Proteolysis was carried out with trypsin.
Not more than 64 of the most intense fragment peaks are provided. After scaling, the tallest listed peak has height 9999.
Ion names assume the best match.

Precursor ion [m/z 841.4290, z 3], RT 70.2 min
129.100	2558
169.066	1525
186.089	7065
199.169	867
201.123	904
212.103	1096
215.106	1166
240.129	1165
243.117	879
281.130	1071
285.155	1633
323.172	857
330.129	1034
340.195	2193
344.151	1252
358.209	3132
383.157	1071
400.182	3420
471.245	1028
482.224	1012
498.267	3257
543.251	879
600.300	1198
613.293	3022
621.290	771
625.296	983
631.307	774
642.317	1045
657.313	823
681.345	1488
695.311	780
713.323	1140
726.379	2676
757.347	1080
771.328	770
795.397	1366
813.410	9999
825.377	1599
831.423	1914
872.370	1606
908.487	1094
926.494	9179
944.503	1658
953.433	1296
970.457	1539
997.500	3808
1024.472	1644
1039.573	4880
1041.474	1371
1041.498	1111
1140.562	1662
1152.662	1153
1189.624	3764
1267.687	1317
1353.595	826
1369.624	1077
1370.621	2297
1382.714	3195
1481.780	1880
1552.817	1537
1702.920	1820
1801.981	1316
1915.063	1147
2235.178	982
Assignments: -
Assignment: no peptide assigned